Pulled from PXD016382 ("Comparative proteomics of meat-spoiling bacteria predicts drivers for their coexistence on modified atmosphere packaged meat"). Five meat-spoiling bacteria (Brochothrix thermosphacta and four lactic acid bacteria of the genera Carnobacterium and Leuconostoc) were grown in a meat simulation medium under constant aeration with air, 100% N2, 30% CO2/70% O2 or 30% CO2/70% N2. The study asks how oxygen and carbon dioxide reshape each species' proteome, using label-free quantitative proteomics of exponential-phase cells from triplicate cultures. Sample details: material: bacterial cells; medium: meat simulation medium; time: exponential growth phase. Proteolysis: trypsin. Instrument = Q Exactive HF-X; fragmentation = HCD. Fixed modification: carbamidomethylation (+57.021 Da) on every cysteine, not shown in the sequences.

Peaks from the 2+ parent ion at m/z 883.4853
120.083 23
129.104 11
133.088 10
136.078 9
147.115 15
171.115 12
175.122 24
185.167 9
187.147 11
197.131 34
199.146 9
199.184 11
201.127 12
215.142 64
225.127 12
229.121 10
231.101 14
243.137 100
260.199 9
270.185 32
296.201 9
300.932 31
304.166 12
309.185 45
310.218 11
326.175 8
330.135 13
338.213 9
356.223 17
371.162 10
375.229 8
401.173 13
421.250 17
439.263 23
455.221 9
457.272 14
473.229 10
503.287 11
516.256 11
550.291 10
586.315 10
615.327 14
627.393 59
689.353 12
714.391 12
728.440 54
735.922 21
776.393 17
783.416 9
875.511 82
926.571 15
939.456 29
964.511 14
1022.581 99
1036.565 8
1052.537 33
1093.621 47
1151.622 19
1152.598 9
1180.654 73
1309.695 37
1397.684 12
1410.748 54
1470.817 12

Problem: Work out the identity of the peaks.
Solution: 120.08 [imm. F], 175.12 [y1], 215.14 [a2], 225.13 [b2-H2O], 231.10 [internal TE], 243.14 [b2], 304.17 [y2], 338.21 [b3-H2O], 356.22 [b3], 439.26 [b4-H2O], 457.27 [b4], 586.32 [b5], 627.39 [y5], 728.44 [y6], 875.51 [y7], 1022.58 [y8], 1093.62 [y9], 1180.65 [y10], 1309.70 [y11], 1410.75 [y12]

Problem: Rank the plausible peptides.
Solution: ELITESAFFTPLLER
How sure: confident

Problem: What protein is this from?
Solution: SAM-dependent methyltransferase (CNY62_08120, A0A1D2LX68, Brochothrix thermosphacta), residues 70 to 84; the same sequence is also encoded elsewhere (other genes: 1).

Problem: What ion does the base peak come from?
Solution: Peak at m/z 243.137, assigned b2: the first 2 residues (EL), charge 1+.

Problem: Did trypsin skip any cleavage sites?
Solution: Count: 0.